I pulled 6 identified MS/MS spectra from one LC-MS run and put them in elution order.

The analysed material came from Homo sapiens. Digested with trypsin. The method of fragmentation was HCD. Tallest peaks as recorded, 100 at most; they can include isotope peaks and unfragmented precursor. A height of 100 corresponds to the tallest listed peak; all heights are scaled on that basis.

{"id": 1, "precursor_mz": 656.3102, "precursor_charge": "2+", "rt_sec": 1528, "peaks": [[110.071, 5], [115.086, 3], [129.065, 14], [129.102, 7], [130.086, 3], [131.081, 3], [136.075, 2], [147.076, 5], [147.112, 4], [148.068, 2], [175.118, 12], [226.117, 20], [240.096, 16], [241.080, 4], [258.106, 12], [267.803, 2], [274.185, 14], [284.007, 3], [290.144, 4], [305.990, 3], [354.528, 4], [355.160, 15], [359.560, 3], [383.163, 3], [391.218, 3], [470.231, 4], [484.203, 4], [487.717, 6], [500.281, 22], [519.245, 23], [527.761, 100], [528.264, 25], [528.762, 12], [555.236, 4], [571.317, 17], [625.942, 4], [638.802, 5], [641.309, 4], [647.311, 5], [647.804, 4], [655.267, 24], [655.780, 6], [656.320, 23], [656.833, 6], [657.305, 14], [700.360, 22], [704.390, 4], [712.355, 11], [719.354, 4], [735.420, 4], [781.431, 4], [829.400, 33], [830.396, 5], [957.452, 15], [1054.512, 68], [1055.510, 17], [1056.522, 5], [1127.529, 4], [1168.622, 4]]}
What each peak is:
* 175.118 = y1+ +R
* 274.185 = y2+ +V
* 500.281 = y4+ +PE
* 571.317 = y5+ +A
* 700.360 = y6+ +E
* 829.400 = y7+ +E
* 957.452 = y8+ +Q
* 1054.512 = y9+ +P
* 527.761 = y9++
* 258.106 = b2+ +EQ
* 355.160 = b3+ +P
* 470.231 = y8-H2O++
* 519.245 = y9-NH3++
* 240.096 = b2-H2O+
* 241.080 = b2-NH3+
* 647.311 = parent-H2O++
* 647.804 = parent-NH3++
* 226.117 = QP internal
* 484.203 = PQEE internal
* 555.236 = PQEEA internal
* 528.264 = y9++ 13C
* 528.762 = y9++ 13C2
* 830.396 = y7+ 13C
* 1055.510 = y9+ 13C
* 1056.522 = y9+ 13C2
Top hit: EQPQEEAPEVR [secure]
Explained intensity: 71% | Cleavages seen: 8 of 10 | Measured neutral mass: 1310.606 Da | Order taken from the database: E1-Q2, P8-E9

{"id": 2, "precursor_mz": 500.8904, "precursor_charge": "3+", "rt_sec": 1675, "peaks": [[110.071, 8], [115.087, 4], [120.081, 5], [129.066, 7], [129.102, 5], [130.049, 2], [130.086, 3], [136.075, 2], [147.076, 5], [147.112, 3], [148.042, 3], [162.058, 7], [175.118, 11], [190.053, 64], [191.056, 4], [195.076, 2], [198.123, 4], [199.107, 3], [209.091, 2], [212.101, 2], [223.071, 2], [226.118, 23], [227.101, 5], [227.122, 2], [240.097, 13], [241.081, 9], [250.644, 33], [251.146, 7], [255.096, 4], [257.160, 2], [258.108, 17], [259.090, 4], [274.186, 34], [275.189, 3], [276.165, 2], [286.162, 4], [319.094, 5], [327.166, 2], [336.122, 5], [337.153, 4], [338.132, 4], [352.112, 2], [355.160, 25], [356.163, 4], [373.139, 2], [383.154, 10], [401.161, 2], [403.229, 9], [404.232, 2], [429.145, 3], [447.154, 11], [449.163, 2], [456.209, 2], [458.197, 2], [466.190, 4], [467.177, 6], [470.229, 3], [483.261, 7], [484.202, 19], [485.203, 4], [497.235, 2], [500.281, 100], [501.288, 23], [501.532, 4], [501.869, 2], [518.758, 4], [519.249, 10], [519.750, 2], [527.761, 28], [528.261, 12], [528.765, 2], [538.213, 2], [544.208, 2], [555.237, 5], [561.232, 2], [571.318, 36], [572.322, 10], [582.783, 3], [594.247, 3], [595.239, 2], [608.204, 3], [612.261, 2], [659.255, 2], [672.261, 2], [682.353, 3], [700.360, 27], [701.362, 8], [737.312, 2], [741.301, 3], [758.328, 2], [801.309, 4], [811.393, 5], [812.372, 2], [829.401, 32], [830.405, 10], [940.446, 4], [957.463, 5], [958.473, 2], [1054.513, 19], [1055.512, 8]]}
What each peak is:
* 175.118 = y1+ +R
* 274.186 = y2+ +V
* 403.229 = y3+ +E
* 250.644 = y4++ +P
* 571.318 = y5+ +A
* 286.162 = y5++
* 700.360 = y6+ +E
* 829.401 = y7+ +E
* 957.463 = y8+ +Q
* 1054.513 = y9+ +P
* 527.761 = y9++
* 190.053 = b1+ +[+42.0106]-M[+15.9949]
* 319.094 = b2+ +E
* 447.154 = b3+ +Q
* 544.208 = b4+ +P
* 672.261 = b5+ +Q
* 801.309 = b6+ +E
* 257.160 = y2-NH3+
* 682.353 = y6-H2O+
* 811.393 = y7-H2O+
* 812.372 = y7-NH3+
* 470.229 = y8-H2O++
* 518.758 = y9-H2O++
* 519.249 = y9-NH3++
* 582.783 = y10-H2O++
* 255.096 = b2-CH4SO+
* 383.154 = b3-CH4SO+
* 429.145 = b3-H2O+
* 737.312 = b6-CH4SO+
* 162.058 = a1+
* 198.123 = QP-CO internal
* 199.107 = PE-CO internal
* 209.091 = PE-H2O internal
* 226.118 = QP internal
* 227.101 = PE internal
* 240.097 = EQ-H2O internal
* 241.081 = EE-H2O internal
* 258.108 = EQ internal
* 259.090 = EE internal
* 355.160 = EQP internal
* 484.202 = PQEE internal
* 555.237 = PQEEA internal
* 191.056 = b1+ 13C
* 227.122 = QP internal 13C
* 251.146 = y4++ 13C
* 275.189 = y2+ 13C
* 356.163 = EQP internal 13C
* 404.232 = y3+ 13C
* 485.203 = PQEE internal 13C
* 519.750 = y9-NH3++ 13C
* 528.261 = y9++ 13C
* 528.765 = y9++ 13C2
* 572.322 = y5+ 13C
* 701.362 = y6+ 13C
* 830.405 = y7+ 13C
* 958.473 = y8+ 13C
* 1055.512 = y9+ 13C
Top hit: [+42.0106]-M[+15.9949]EQPQEEAPEVR [secure]
Explained intensity: 70% | Cleavages seen: 11 of 11 | Measured neutral mass: 1499.649 Da | Order taken from the database: none

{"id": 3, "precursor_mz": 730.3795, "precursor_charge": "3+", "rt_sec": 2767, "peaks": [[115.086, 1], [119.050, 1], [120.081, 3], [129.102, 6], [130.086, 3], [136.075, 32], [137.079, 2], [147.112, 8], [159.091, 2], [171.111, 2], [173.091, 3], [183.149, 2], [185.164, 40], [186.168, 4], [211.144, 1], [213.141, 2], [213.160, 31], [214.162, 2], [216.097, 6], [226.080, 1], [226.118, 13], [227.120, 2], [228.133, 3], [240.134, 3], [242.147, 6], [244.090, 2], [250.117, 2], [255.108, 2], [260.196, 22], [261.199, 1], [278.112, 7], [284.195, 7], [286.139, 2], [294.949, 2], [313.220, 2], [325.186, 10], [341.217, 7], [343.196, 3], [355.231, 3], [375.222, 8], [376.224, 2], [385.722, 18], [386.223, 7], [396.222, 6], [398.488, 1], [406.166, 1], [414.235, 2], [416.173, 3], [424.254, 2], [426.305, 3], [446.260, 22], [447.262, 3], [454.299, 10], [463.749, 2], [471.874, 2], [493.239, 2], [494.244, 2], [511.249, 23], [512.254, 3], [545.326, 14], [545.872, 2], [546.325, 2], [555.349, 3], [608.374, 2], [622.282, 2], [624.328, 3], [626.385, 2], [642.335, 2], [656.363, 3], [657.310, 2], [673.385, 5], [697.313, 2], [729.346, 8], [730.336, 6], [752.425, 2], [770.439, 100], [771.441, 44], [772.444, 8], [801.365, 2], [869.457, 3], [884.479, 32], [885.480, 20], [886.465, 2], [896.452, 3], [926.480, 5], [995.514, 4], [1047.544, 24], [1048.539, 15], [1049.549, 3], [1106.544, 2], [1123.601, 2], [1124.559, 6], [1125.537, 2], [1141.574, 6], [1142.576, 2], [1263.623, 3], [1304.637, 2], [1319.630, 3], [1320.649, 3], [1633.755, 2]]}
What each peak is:
* 147.112 = y1+ +K
* 260.196 = y2+ +L
* 375.222 = y3+ +D
* 446.260 = y4+ +A
* 545.326 = y5+ +V
* 673.385 = y6+ +Q
* 770.439 = y7+ +P
* 385.722 = y7++
* 884.479 = y8+ +N
* 1047.544 = y9+ +Y
* 1633.755 = y15+
* 213.160 = b2+ +LV
* 284.195 = b3+ +A
* 341.217 = b4+ +G
* 454.299 = b5+ +L
* 555.349 = b6+ +T
* 626.385 = b7+ +A
* 869.457 = b9+ +NE
* 926.480 = b10+ +G
* 1141.574 = b12+ +SQ
* 1304.637 = b13+ +Y
* 129.102 = y1-H2O+
* 130.086 = y1-NH3+
* 656.363 = y6-NH3+
* 752.425 = y7-H2O+
* 608.374 = b7-H2O+
* 995.514 = b11-H2O+
* 1124.559 = b12-NH3+
* 185.164 = a2+
* 313.220 = a4+
* 426.305 = a5+
* 171.111 = VA internal
* 173.091 = TA internal
* 216.097 = SQ internal
* 226.080 = NE-H2O internal
* 226.118 = PQ internal
* 228.133 = QV internal
* 242.147 = AGL internal
* 244.090 = NE internal
* 250.117 = YN-CO internal
* 278.112 = YN internal
* 286.139 = VAD internal
* 325.186 = PQV internal
* 343.196 = AGLT internal
* 396.222 = PQVA internal
* 416.173 = TANE internal
* 511.249 = PQVAD internal
* 624.328 = PQVADL internal
* 136.075 = Imm-Y
* 137.079 = Imm-Y 13C
* 186.168 = a2+ 13C
* 214.162 = b2+ 13C
* 227.120 = PQ internal 13C
* 261.199 = y2+ 13C
* 376.224 = y3+ 13C
* 386.223 = y7++ 13C
* 447.262 = y4+ 13C
* 512.254 = PQVAD internal 13C
* 546.325 = y5+ 13C
* 771.441 = y7+ 13C
* 772.444 = y7+ 13C2
* 885.480 = y8+ 13C
* 1048.539 = y9+ 13C
* 1049.549 = y9+ 13C2
* 1142.576 = b12+ 13C
Top hit: LVAGLTANEGSQYNPQVADLK picked at isotope +1 [probable]
Explained intensity: 89% | Cleavages seen: 17 of 20 | Measured neutral mass: 2188.117 Da (M+1 peak) | Order taken from the database: L1-V2, N8-E9, S11-Q12

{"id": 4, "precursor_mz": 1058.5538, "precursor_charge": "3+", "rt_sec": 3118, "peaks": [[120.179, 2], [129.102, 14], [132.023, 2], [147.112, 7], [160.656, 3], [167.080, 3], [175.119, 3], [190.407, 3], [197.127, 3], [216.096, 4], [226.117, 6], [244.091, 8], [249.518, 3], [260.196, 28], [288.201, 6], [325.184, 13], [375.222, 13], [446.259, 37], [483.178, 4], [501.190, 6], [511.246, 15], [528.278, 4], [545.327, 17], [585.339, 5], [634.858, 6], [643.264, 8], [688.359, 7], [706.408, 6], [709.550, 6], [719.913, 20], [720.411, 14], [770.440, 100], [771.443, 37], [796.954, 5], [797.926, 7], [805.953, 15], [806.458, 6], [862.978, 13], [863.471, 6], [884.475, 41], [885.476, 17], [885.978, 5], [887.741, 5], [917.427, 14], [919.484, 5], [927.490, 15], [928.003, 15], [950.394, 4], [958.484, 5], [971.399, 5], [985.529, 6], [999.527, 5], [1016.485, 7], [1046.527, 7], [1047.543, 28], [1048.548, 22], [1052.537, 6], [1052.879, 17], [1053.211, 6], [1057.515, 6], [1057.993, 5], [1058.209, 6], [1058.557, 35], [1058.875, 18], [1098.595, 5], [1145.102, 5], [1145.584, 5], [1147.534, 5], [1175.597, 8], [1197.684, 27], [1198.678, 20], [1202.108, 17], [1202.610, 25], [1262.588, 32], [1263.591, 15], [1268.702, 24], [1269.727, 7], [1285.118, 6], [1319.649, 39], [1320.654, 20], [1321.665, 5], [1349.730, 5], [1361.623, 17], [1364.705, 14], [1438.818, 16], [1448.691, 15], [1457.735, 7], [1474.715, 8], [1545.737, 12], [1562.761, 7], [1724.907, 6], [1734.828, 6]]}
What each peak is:
* 147.112 = y1+ +K
* 260.196 = y2+ +L
* 375.222 = y3+ +D
* 446.259 = y4+ +A
* 545.327 = y5+ +V
* 770.440 = y7+ +PQ
* 884.475 = y8+ +N
* 1047.543 = y9+ +Y
* 1175.597 = y10+ +Q
* 1319.649 = y12+ +GS
* 1448.691 = y13+ +E
* 1562.761 = y14+ +N
* 1734.828 = y16+ +TA
* 1145.584 = b21++
* 1364.705 = b25++
* 1457.735 = b27++ +AD
* 129.102 = y1-H2O+
* 1545.737 = y14-NH3+
* 797.926 = b15-NH3++
* 919.484 = b17-NH3++
* 1052.537 = parent-H2O+++
* 1052.879 = parent-NH3+++
* 216.096 = SQ internal
* 226.117 = PQ internal
* 244.091 = NE internal
* 325.184 = PQV internal
* 511.246 = PQVAD internal
* 771.443 = y7+ 13C
* 885.476 = y8+ 13C
* 1048.548 = y9+ 13C
* 1053.211 = parent-NH3+++ 13C
* 1320.654 = y12+ 13C
* 1321.665 = y12+ 13C2
Top hit: M[+15.9949]PEAEKRKLVAGLTANEGSQYNPQVADLK [probable]
Explained intensity: 51% | Cleavages seen: 13 of 28 | Measured neutral mass: 3172.640 Da | Order taken from the database: M1-L13, T14-A15, G18-S19, P23-Q24

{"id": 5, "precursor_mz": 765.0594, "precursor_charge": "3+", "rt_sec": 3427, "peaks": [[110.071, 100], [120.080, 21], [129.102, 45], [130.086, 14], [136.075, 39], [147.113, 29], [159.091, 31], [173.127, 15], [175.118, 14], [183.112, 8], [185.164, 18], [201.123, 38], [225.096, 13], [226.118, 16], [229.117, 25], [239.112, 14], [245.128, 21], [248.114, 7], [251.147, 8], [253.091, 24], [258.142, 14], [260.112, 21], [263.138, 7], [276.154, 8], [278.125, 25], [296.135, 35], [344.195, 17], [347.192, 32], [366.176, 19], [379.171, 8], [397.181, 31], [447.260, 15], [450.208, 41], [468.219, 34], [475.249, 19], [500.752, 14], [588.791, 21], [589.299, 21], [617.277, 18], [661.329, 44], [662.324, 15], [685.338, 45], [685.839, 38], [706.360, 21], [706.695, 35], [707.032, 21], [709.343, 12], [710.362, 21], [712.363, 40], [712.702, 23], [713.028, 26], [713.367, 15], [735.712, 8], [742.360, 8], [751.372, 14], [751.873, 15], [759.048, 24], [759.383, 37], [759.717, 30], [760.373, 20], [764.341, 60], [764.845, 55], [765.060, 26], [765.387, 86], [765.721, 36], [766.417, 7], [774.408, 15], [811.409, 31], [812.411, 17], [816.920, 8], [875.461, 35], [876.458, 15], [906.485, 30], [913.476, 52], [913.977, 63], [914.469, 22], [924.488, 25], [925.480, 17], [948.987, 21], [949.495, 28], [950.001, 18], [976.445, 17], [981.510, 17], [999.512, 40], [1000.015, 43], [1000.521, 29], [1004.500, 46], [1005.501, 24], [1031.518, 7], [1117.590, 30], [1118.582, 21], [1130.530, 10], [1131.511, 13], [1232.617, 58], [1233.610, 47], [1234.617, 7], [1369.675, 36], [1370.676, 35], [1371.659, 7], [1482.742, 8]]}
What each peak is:
* 147.113 = y1+ +K
* 276.154 = y2+ +E
* 347.192 = y3+ +A
* 475.249 = y4+ +Q
* 661.329 = y5+ +W
* 774.408 = y6+ +L
* 875.461 = y7+ +T
* 1004.500 = y8+ +E
* 1117.590 = y9+ +I
* 1232.617 = y10+ +D
* 1369.675 = y11+ +H
* 685.338 = y11++
* 1482.742 = y12+ +I
* 913.476 = y15++ +PFV
* 948.987 = y16++ +A
* 999.512 = y17++ +T
* 712.363 = y18+++ +H
* 296.135 = b3+ +ASH
* 397.181 = b4+ +T
* 468.219 = b5+ +A
* 811.409 = b8+ +PFV
* 924.488 = b9+ +I
* 588.791 = b11++ +HD
* 760.373 = b14++ +IET
* 816.920 = b15++ +L
* 129.102 = y1-H2O+
* 130.086 = y1-NH3+
* 258.142 = y2-H2O+
* 278.125 = b3-H2O+
* 379.171 = b4-H2O+
* 450.208 = b5-H2O+
* 906.485 = b9-H2O+
* 751.372 = b14-H2O++
* 759.048 = parent-H2O+++
* 759.383 = parent-NH3+++
* 765.060 = parent+++
* 201.123 = DI-CO internal
* 225.096 = SH internal
* 229.117 = DI internal
* 239.112 = HT internal
* 245.128 = PF internal
* 251.147 = IH internal
* 253.091 = HD internal
* 344.195 = PFV internal
* 366.176 = IHD internal
* 110.071 = Imm-H
* 120.080 = Imm-F
* 159.091 = Imm-W
* 685.839 = y11++ 13C
* 712.702 = y18+++ 13C
* 751.873 = b14-H2O++ 13C
* 759.717 = parent-NH3+++ 13C
* 812.411 = b8+ 13C
* 876.458 = y7+ 13C
* 913.977 = y15++ 13C
* 949.495 = y16++ 13C
* 950.001 = y16++ 13C2
* 1000.015 = y17++ 13C
* 1000.521 = y17++ 13C2
* 1005.501 = y8+ 13C
* 1233.610 = y10+ 13C
* 1234.617 = y10+ 13C2
* 1370.676 = y11+ 13C
Top hit: ASHTAPFVIHDIETLWQAEK [secure]
Explained intensity: 70% | Cleavages seen: 16 of 19 | Measured neutral mass: 2292.156 Da | Order taken from the database: A1-S2, P6-V8

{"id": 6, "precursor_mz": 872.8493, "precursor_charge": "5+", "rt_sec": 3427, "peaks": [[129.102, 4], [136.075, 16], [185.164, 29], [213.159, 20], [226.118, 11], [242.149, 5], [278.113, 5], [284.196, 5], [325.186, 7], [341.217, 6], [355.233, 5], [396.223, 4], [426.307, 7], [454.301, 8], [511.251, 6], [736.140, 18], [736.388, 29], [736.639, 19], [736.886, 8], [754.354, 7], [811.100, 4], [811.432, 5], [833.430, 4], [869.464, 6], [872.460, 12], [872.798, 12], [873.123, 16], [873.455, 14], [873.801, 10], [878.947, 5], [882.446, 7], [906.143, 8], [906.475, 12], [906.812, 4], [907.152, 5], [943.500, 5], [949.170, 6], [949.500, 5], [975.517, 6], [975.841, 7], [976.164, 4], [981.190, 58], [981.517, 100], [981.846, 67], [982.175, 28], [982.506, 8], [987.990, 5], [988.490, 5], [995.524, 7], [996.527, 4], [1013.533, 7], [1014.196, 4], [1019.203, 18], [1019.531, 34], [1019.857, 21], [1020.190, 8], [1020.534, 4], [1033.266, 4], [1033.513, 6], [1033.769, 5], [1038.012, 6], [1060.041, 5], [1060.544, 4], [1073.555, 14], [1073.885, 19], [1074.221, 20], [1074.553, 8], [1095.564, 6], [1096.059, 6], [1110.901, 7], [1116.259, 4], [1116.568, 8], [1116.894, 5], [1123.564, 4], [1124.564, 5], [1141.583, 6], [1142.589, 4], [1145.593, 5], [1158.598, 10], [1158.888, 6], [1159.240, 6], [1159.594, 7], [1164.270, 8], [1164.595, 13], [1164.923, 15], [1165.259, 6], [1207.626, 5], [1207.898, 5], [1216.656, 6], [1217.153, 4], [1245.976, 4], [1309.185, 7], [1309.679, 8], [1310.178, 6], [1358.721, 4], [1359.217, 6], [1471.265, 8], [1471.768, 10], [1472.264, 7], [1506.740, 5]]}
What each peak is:
* 754.354 = y6+
* 882.446 = y7+ +K
* 995.524 = y8+ +L
* 1158.598 = y9+ +Y
* 1506.740 = y12+ +YNA
* 878.947 = y14++ +HI
* 1060.041 = y17++ +FSK
* 1095.564 = y18++ +A
* 811.100 = y20+++ +LK
* 1309.185 = y22++ +AD
* 1358.721 = y23++ +V
* 906.143 = y23+++
* 1471.265 = y25++ +PQ
* 981.190 = y25+++
* 1019.203 = y26+++ +N
* 1073.555 = y27+++ +Y
* 1116.259 = y28+++ +Q
* 1164.270 = y30+++ +GS
* 213.159 = b2+ +LV
* 284.196 = b3+ +A
* 341.217 = b4+ +G
* 454.301 = b5+ +L
* 869.464 = b9+
* 1013.533 = b11+ +GS
* 1141.583 = b12+ +Q
* 129.102 = y1-H2O+
* 1207.626 = y20-NH3++
* 1123.564 = b12-H2O+
* 1124.564 = b12-NH3+
* 185.164 = a2+
* 426.307 = a5+
* 226.118 = PQ internal
* 242.149 = AGL internal
* 278.113 = YN internal
* 325.186 = PQV internal
* 396.223 = PQVA internal
* 511.251 = PQVAD internal
* 136.075 = Imm-Y
* 811.432 = y20+++ 13C
* 906.475 = y23+++ 13C
* 906.812 = y23+++ 13C2
* 907.152 = y23+++ 13C3
* 981.517 = y25+++ 13C
* 981.846 = y25+++ 13C2
* 982.175 = y25+++ 13C3
* 996.527 = y8+ 13C
* 1019.531 = y26+++ 13C
* 1019.857 = y26+++ 13C2
* 1020.190 = y26+++ 13C3
* 1060.544 = y17++ 13C
* 1073.885 = y27+++ 13C
* 1074.221 = y27+++ 13C2
* 1074.553 = y27+++ 13C3
* 1096.059 = y18++ 13C
* 1142.589 = b12+ 13C
* 1159.594 = y9+ 13C
* 1164.595 = y30+++ 13C
* 1164.923 = y30+++ 13C2
* 1165.259 = y30+++ 13C3
* 1309.679 = y22++ 13C
* 1310.178 = y22++ 13C2
* 1359.217 = y23++ 13C
* 1471.768 = y25++ 13C
* 1472.264 = y25++ 13C2
Top hit: LVAGLTANEGSQYNPQVADLKAFSKHIYNAYLKNFNMTK picked at isotope +1 [probable]
Explained intensity: 73% | Cleavages seen: 20 of 38 | Measured neutral mass: 4359.210 Da (M+1 peak) | Order taken from the database: L1-V2, T6-E9, G10-S11, P15-Q16, A18-D19, L20-K21, F23-K25, H26-I27, Y28-A30, N34-K39